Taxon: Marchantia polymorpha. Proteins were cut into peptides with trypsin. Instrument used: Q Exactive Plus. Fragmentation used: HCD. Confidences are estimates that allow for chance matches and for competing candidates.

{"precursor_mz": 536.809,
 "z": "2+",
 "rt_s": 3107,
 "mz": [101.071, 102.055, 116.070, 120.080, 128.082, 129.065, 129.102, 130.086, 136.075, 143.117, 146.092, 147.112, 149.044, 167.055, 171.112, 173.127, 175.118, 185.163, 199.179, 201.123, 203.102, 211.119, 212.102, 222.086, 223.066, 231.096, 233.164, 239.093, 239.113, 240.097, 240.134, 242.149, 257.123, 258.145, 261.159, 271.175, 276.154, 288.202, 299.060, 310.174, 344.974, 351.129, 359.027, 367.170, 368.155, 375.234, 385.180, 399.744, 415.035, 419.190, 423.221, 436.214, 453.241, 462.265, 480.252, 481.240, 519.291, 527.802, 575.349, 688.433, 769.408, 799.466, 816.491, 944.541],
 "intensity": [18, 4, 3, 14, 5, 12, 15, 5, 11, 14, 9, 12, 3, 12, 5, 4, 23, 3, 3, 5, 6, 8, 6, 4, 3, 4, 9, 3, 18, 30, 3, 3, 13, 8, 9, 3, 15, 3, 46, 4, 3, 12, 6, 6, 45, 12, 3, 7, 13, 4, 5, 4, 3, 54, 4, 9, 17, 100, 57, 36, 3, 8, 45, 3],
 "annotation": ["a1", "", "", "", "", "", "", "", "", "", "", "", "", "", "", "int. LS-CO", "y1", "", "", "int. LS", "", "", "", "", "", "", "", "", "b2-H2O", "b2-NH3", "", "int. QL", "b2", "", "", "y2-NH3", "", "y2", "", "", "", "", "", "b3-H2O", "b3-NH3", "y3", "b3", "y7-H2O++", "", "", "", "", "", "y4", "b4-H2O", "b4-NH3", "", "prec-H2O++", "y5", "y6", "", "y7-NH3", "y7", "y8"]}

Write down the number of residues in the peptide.
Number of residues: 9.

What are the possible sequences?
{"QQQLLSSIR": 0.99}

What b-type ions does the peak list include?
b2 and b3.

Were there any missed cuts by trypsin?
Count: 0.